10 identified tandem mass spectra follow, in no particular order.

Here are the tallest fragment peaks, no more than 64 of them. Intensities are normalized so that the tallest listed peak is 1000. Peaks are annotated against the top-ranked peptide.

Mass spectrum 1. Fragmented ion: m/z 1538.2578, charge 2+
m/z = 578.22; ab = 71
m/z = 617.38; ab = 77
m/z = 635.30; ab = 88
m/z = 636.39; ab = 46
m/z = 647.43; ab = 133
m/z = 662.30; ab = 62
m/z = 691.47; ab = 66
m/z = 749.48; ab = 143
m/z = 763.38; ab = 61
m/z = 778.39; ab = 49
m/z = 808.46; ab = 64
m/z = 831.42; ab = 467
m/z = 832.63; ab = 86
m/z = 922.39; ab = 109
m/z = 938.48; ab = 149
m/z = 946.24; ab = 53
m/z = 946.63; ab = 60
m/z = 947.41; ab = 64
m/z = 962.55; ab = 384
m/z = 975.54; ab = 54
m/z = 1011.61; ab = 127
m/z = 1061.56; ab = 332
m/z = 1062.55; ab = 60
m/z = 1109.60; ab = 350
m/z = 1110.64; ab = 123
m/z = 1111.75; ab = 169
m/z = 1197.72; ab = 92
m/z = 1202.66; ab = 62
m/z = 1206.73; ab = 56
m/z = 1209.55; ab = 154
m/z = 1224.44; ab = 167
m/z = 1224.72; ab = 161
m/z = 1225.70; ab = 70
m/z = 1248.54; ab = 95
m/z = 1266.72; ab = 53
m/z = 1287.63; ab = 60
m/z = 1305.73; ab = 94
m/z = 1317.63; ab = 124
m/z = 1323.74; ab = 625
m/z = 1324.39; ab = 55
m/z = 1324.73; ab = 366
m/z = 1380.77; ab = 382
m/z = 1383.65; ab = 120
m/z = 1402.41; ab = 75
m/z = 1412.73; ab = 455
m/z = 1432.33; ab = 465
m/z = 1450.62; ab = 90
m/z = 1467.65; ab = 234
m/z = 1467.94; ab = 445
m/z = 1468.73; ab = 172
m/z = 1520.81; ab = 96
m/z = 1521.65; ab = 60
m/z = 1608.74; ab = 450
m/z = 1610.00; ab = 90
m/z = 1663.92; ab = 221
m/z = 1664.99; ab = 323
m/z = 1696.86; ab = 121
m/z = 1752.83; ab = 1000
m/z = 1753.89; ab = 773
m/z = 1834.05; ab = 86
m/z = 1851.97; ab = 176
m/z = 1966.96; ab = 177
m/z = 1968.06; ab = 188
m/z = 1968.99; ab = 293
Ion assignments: y6 (647.43), y8 (831.42), y9 (946.63), y10 (1109.60), y13 (1412.73), y15 (1608.74), y17 (1752.83), y25 2+ (1317.63), b8 (749.48), b10 (962.55), b11 (1061.56), b13 (1323.74), b14 (1380.77), b15 (1467.94), b17 (1663.92), b20 (1966.96), b13-H2O (1305.73), b19-H2O (1834.05), y11 or b12 (1224.72), y18 or b19 (1851.97), b11 M+1 (1062.55), y10 M+1 (1110.64), y17 M+1 (1753.89), b20 M+1 (1968.06)
Rank 1: GGVPMIHGNVVYVGSPVTSDYDAINLDTGK, very strong
Share of listed intensity explained: 61%
Source protein: TetH (tetH, A4ZV25)
Residues: 395-424
Residues whose order the peaks leave open: G1-M5, I6-G8, N9-V10, Y12-V13, P16-V17, T18-D20, A23-I24, N25-K30

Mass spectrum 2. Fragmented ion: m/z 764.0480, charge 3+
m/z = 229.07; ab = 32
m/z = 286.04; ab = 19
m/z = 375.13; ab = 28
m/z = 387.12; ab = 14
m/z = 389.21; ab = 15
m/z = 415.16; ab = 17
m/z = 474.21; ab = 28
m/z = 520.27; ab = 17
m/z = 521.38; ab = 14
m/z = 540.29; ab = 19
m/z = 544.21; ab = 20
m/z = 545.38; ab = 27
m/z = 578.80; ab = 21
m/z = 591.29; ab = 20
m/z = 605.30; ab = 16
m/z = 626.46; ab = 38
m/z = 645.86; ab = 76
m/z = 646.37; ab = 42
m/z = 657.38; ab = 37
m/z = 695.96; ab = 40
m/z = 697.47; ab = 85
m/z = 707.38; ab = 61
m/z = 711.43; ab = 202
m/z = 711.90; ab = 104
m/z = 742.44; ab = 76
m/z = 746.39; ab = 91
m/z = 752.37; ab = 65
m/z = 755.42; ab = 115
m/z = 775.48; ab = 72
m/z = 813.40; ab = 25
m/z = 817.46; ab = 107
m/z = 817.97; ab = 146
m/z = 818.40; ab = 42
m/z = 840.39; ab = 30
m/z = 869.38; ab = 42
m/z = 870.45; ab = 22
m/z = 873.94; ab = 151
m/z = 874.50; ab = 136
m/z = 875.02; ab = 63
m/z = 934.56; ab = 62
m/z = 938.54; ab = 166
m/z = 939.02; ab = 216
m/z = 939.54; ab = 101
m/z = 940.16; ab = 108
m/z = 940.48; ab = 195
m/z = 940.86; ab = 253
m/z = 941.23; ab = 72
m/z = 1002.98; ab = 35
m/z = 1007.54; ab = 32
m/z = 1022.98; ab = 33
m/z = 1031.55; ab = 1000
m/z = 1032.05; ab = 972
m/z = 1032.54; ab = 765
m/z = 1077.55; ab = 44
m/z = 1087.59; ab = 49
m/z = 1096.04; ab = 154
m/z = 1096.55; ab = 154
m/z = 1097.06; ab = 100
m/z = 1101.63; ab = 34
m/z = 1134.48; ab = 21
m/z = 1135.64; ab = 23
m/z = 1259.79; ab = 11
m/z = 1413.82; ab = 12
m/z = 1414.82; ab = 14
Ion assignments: y3 (375.13), y4 (474.21), y5 (545.38), y7 (775.48), y10 (1134.48), y11 2+ (645.86), y12 2+ (711.43), y14 2+ (817.46), y16 2+ (938.54), y17 2+ (1002.98), y18 2+ (1031.55), y19 2+ (1096.04), b2 (229.07), b3 (286.04), b4 (415.16), b5 (544.21), b6 (657.38), b8 (869.38), b10 2+ (578.80), a7 (742.44), b8 M+1 (870.45)
Rank 1: VEGEELLVMREDDVMAVIDK, very strong
Share of listed intensity explained: 32%
Source protein: Co-chaperonin GroES (groES, A0A1E7YR33)
Residues: 77-96
Residues whose order the peaks leave open: L7-V8, E11-D13, V14-M15, I18-K20

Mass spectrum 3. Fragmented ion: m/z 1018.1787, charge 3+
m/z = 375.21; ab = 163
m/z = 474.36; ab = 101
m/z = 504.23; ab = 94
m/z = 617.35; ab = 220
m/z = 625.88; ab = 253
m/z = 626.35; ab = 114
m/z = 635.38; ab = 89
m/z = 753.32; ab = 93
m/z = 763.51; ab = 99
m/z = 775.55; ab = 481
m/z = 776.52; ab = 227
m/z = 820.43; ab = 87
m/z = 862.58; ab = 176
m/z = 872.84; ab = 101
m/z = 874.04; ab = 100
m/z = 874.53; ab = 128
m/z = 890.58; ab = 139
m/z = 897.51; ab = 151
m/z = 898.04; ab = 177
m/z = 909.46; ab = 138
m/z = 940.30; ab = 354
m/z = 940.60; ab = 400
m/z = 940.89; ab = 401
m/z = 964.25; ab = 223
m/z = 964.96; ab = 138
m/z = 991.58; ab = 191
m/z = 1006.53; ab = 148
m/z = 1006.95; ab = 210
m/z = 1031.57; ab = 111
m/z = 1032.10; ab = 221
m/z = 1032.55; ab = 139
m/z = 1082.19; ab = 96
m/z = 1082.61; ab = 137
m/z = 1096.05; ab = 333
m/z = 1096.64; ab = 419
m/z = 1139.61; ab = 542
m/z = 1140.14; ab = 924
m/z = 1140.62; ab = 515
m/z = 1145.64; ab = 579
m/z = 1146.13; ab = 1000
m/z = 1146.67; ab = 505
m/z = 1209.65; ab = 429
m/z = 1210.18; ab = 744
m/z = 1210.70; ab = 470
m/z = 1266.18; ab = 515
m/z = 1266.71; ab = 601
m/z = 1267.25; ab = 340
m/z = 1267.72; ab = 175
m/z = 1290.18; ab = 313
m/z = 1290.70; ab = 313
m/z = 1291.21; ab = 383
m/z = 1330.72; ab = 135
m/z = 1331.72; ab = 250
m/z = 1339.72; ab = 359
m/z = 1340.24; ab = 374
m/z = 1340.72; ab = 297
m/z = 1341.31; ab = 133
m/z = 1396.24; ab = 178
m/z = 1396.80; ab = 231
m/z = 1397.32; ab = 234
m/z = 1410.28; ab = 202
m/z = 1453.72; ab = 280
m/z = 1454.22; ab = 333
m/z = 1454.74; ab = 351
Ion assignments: y3 (375.21), y4 (474.36), y7 (775.55), y8 (890.58), y11 (1290.70), y16 3+ (626.35), y19 2+ (1096.05), y20 2+ (1145.64), y21 2+ (1209.65), y22 2+ (1266.18), y25 3+ (940.60), b6 (635.38), b7 (763.51), b8 (862.58), b9 (991.58), b19 2+ (1082.19), b20 2+ (1139.61), b23 2+ (1290.18), b24 2+ (1339.72), b25 2+ (1396.24), b26 2+ (1453.72), b5-H2O (504.23), b6-H2O (617.35), y18 2+ or b10-NH3 (1031.57), y23 2+ or b24-H2O 2+ (1330.72), y7 M+1 (776.52)
Rank 1: YAGTEIKVEGEELLVMREDDVMAVIDK, very strong
Share of listed intensity explained: 36%
Source protein: Co-chaperonin GroES (groES, A0A1E7YR33)
Residues: 70-96
Residues whose order the peaks leave open: Y1-A2, G3-E5, G10-E11, E12-M16, R17-D19, V21-A23

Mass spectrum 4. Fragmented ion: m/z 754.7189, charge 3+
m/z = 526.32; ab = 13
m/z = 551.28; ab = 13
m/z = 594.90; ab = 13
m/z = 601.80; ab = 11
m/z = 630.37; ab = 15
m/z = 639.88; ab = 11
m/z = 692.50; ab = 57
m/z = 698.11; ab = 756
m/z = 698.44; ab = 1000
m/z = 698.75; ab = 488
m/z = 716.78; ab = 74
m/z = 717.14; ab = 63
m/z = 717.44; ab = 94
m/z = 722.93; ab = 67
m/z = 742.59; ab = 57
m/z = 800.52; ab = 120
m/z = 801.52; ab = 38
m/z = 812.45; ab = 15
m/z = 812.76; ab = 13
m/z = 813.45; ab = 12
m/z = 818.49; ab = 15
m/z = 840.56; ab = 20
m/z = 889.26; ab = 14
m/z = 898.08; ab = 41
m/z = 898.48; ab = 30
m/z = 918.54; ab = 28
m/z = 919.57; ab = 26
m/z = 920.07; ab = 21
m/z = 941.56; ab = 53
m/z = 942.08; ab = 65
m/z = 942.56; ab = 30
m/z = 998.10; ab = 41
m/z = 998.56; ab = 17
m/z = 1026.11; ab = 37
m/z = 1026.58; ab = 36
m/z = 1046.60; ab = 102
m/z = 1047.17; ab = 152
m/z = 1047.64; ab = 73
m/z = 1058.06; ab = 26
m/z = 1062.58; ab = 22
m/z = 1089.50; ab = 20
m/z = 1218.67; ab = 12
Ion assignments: y16 2+ (898.08), y17 2+ (941.56), y18 2+ (998.10), y19 2+ (1046.60), y19 3+ (698.44), b16-H2O 2+ (800.52)
Rank 1: GLPISDSEGFVVTDVTMRNPK, strong
Share of listed intensity explained: 36%
Residues whose order the peaks leave open: G1-L2, D6-K21

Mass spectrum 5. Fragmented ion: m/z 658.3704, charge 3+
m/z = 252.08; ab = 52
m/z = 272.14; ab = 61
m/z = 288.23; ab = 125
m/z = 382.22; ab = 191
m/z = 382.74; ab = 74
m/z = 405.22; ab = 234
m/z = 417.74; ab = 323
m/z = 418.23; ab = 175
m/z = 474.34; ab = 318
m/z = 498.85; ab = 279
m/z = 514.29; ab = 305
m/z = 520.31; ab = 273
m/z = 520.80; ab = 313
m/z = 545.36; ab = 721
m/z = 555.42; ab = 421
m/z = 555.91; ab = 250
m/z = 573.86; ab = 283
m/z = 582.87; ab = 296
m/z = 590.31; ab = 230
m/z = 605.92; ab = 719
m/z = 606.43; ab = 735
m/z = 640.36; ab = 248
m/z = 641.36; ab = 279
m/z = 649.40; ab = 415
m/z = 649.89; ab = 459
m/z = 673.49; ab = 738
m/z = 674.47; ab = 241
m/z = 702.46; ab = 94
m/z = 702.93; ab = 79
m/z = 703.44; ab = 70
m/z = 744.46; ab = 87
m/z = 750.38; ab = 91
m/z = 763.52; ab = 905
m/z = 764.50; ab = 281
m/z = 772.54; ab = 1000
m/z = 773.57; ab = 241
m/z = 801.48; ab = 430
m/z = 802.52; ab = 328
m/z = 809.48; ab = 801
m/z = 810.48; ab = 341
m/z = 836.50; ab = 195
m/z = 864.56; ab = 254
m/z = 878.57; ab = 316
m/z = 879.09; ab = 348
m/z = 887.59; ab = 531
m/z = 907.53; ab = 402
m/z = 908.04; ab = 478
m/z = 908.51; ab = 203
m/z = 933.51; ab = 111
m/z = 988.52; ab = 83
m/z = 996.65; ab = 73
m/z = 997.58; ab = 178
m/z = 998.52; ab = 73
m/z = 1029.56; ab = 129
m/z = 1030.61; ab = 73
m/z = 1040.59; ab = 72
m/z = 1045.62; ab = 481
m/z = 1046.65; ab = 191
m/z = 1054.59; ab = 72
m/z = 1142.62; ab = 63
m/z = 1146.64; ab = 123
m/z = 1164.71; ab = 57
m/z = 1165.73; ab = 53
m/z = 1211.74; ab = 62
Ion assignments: y6 (763.52), y7 (864.56), y10 (1211.74), y10 2+ (606.43), y15 2+ (887.59), b6 (649.40), b9 (996.65), b9 2+ (498.85), b10 2+ (555.42), b11 2+ (605.92), y4-H2O (520.31), y12-H2O 2+ (702.46), b7-H2O (744.46), y6 2+ or b7 2+ (382.22), y6 M+1 (764.50)
Rank 1: AQPRVPIYALTPQVYTR, strong
Share of listed intensity explained: 29%
Source protein: Pyruvate kinase (BAE27_14755, A0A1E7YJ32)
Residues: 389-405
Residues whose order the peaks leave open: A1-Q2, P3-P6, Y8-A9, P12-R17

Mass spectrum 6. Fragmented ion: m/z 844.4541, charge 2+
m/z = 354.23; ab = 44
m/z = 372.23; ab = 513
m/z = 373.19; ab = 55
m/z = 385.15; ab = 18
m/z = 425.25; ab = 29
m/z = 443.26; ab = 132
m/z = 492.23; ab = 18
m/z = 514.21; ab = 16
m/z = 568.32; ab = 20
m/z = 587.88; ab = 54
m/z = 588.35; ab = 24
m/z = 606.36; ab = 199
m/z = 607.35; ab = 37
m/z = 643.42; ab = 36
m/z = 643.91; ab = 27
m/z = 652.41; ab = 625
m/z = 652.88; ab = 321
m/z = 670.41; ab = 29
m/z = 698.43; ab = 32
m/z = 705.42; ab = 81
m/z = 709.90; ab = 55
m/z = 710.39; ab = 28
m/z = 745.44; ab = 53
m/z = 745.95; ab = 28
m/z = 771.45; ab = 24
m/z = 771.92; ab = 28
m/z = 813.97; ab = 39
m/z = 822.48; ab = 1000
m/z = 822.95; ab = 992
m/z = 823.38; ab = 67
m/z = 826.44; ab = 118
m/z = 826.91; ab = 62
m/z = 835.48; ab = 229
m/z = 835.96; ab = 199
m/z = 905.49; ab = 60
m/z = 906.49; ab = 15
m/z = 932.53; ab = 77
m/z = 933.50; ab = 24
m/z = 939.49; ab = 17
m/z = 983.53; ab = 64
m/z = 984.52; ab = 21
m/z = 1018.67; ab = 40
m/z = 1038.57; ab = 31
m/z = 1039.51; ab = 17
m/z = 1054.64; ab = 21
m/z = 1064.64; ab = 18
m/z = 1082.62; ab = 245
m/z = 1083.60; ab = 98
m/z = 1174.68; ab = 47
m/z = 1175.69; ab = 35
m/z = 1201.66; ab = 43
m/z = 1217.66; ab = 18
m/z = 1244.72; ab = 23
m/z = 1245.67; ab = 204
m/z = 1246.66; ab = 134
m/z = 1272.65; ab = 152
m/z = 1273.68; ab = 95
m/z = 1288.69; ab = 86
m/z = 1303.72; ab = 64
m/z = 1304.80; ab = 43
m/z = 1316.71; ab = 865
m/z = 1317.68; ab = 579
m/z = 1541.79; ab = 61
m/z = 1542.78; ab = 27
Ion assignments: y4 (372.23), y5 (443.26), y6 (606.36), y7 (705.42), y9 (905.49), y10 (1018.67), y11 (1174.68), y11 2+ (587.88), y12 (1303.72), y13 2+ (709.90), y14 2+ (745.44), b4 (385.15), b5 (514.21), b6 (670.41), b9 (983.53), b10 (1082.62), b11 (1245.67), b12 (1316.71), b15 (1541.79), b15 2+ (771.45), y4-H2O (354.23), y5-H2O (425.25), y6-H2O (588.35), y12-H2O 2+ (643.42), b10-H2O (1064.64), a10 (1054.64), a12 (1288.69), y12 2+ or b6-H2O (652.41), precursor-H2O 2+ (835.48), y4 M+1 (373.19), y6 M+1 (607.35), y9 M+1 (906.49), b9 M+1 (984.52), b10 M+1 (1083.60), y11 M+1 (1175.69), b11 M+1 (1246.66), y12 M+1 (1304.80), b12 M+1 (1317.68), b15 M+1 (1542.78)
Rank 1: TPADERISLVYAPGAK, very strong
Share of listed intensity explained: 59%
Source protein: Phosphate-binding protein PstS (BAE27_10160, A0A1E7YL86)
Residues: 279-294
Residues whose order the peaks leave open: T1-P2, S8-L9, P13-A15

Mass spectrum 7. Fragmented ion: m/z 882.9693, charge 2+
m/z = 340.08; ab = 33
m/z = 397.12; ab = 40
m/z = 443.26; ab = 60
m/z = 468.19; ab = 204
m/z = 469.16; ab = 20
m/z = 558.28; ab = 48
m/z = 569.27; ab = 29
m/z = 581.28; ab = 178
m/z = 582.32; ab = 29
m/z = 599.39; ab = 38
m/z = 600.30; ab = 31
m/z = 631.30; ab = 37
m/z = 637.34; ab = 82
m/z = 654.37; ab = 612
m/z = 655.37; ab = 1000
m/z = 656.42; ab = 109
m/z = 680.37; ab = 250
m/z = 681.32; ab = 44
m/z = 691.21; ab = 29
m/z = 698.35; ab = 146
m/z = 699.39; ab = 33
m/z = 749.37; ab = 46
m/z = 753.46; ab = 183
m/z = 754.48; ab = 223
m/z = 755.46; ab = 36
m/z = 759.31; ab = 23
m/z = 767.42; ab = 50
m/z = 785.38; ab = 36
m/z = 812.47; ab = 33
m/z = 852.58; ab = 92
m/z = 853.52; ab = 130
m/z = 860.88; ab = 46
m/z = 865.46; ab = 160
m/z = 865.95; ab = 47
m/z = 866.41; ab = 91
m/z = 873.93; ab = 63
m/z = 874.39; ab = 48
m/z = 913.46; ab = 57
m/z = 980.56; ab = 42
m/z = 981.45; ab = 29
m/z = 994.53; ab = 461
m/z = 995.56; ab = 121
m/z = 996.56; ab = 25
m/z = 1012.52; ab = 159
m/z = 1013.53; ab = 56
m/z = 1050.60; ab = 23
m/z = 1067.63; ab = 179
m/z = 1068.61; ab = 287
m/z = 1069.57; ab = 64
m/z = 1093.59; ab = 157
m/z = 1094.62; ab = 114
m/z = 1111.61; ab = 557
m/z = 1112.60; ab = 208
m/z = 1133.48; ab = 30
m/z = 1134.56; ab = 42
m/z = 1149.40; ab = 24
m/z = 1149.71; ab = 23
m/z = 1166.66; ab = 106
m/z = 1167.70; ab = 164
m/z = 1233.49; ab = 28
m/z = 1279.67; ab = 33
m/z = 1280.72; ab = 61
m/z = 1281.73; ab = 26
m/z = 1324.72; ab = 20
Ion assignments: y5 (443.26), y7 (654.37), y8 (753.46), y9 (852.58), y10 (980.56), y11 (1067.63), y12 (1166.66), y13 (1279.67), b6 (599.39), b7 (698.35), b8 (785.38), b9 (913.46), b10 (1012.52), b11 (1111.61), y7-NH3 (637.34), y11-NH3 (1050.60), y12-NH3 (1149.71), b3-H2O (340.08), b4-H2O (397.12), b5-H2O (468.19), b6-H2O (581.28), b7-H2O (680.37), b8-H2O (767.42), b10-H2O (994.53), b11-H2O (1093.59), b7 M+1 (699.39), y10 M+1 (981.45), b10-H2O M+1 (995.56), b10 M+1 (1013.53), b11 M+1 (1112.60)
Rank 1: EPMGALVSQVVPNGPAAK, strong
Share of listed intensity explained: 57%
Residues whose order the peaks leave open: E1-A5, P12-N13, G14-K18

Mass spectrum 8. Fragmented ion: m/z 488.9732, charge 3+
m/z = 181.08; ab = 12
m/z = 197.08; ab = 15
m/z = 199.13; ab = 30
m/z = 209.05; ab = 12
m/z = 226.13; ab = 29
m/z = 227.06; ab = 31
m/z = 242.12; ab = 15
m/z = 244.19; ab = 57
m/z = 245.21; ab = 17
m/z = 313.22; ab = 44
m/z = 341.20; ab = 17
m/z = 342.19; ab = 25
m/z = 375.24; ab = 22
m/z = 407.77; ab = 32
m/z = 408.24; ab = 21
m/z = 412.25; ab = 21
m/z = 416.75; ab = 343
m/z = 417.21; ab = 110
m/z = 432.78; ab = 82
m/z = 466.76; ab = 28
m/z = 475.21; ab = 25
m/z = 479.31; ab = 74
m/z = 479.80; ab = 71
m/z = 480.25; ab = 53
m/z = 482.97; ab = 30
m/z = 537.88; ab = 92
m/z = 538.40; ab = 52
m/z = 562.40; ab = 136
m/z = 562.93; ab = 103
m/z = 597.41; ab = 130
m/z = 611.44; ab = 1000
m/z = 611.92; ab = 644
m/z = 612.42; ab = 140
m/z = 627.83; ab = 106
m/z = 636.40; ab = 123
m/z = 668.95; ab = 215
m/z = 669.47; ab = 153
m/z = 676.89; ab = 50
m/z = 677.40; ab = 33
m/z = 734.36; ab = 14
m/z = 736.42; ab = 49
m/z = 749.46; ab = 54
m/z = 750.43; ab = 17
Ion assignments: y2 (244.19), y9 2+ (562.40), b3 (342.19), b7 2+ (432.78), b9 2+ (537.88), b10 2+ (611.44), y2-H2O (226.13), a2 (199.13)
Rank 1: LIDRPLRPLFPK, very strong
Share of listed intensity explained: 34%
Source protein: Polyribonucleotide nucleotidyltransferase (pnp, A0A1E7YJN9)
Residues: 93-104
Residues whose order the peaks leave open: L1-D3, R4-R7, P8-L9, P11-K12

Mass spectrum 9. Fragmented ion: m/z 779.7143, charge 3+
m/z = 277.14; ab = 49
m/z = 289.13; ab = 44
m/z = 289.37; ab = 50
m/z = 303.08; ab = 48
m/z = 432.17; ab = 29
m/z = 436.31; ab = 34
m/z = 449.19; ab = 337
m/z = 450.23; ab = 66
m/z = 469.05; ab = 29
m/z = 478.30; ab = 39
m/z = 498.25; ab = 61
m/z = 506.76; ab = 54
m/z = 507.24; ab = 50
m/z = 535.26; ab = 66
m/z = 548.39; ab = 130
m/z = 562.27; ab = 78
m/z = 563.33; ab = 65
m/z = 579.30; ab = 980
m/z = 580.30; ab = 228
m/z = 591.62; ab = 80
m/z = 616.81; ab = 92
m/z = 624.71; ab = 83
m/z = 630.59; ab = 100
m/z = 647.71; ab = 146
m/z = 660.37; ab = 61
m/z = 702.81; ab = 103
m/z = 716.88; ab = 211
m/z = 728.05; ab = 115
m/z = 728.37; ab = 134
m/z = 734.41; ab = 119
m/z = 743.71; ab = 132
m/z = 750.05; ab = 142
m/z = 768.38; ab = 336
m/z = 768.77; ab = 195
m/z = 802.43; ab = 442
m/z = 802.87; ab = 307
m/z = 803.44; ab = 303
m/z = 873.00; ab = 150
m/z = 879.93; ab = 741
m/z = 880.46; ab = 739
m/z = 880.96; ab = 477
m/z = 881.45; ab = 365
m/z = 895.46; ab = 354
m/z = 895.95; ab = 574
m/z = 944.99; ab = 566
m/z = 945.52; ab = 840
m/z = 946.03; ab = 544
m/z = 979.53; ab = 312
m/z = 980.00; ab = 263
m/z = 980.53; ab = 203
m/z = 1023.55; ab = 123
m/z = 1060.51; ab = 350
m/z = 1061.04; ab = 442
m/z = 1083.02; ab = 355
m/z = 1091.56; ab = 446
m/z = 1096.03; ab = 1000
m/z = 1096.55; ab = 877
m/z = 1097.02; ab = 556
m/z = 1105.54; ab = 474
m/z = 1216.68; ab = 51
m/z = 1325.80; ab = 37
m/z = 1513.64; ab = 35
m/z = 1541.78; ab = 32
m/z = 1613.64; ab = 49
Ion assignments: y3 (289.37), y4 (449.19), y5 (548.39), y6 (734.41), y10 (1105.54), y12 (1325.80), y15 2+ (879.93), y19 3+ (728.05), b5 (579.30), b8 2+ (506.76), b10 2+ (616.81), b11 2+ (660.37), b12 2+ (716.88), b12 3+ (478.30), b14 2+ (802.43), b15 2+ (895.46), b16 2+ (944.99), b16 3+ (630.59), b18 2+ (1060.51), b19 2+ (1096.03), y4-NH3 (432.17), b2-NH3 (277.14), b5-NH3 (562.27), a4 (436.31), y4 M+1 (450.23), b5 M+1 (580.30)
Rank 1: RHGLDNYRGYSLGNWVC(cam)AAK, very strong
Share of listed intensity explained: 41%
Source protein: Lysozyme C (LYZ, P00698)
Residues: 32-51
Residues whose order the peaks leave open: H2-D5, N6-R8, G9-Y10, G13-N14

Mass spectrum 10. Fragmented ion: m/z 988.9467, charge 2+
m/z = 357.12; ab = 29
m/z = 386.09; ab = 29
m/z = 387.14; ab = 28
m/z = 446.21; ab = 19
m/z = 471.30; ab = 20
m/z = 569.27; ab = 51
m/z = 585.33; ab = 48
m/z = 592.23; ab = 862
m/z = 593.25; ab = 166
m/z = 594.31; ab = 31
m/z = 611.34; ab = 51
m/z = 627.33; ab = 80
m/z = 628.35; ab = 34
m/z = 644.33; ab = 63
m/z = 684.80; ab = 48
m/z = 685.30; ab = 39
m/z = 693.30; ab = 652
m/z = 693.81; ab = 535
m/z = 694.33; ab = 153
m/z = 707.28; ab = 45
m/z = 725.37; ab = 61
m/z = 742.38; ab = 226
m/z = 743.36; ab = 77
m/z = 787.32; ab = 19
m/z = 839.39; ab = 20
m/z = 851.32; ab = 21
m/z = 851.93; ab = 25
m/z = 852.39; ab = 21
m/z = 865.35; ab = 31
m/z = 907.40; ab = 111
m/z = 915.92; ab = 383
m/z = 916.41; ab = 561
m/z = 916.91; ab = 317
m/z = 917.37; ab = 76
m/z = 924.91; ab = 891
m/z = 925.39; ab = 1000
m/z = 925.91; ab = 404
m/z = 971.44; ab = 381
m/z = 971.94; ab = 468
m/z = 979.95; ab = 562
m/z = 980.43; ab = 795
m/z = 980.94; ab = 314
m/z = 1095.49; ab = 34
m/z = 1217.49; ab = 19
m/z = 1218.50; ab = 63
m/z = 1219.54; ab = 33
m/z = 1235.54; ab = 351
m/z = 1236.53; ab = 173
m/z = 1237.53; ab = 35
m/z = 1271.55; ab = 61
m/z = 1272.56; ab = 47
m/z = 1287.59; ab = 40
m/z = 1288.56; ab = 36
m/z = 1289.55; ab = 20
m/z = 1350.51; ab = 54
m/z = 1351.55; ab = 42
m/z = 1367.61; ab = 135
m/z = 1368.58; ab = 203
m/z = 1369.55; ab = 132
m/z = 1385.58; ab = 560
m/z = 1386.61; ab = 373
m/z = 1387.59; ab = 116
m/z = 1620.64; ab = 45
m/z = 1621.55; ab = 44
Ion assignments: y5 (592.23), y6 (707.28), y8 (865.35), y11 (1235.54), y12 (1350.51), y14 (1620.64), b3 (357.12), b4 (471.30), b5 (627.33), b6 (742.38), b12 (1385.58), b12 2+ (693.30), b16 2+ (915.92), y3-H2O (386.09), y11-H2O (1217.49), y11-NH3 (1218.50), b6-NH3 (725.37), b7-NH3 (839.39), b9-NH3 (1095.49), b12-H2O (1367.61), b12-NH3 (1368.58), precursor-H2O 2+ (979.95), y5 M+1 (593.25), b5 M+1 (628.35), b6 M+1 (743.36), y11-NH3 M+1 (1219.54), y11 M+1 (1236.53), y12 M+1 (1351.55), b12-NH3 M+1 (1369.55), b12 M+1 (1386.61), y14 M+1 (1621.55)
Rank 1: ARENRDNQQSADGMQEK, very strong
Share of listed intensity explained: 45%
Source protein: Small ribosomal subunit protein uS5 (rpsE, A0A1E7YTW7)
Residues: 2-18
Residues whose order the peaks leave open: A1-E3, N7-Q9, S10-A11, G13-E16

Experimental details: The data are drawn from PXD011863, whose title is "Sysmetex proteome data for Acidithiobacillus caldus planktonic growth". Sample: Acidithiobacillus caldus. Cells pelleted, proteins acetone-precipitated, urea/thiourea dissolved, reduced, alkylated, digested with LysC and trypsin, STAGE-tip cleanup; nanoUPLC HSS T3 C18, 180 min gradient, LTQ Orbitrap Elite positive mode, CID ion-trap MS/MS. Cleavage enzyme: trypsin. For these measurements the instrument was LTQ Orbitrap Elite. Expect fragment mass errors of up to 0.5 m/z.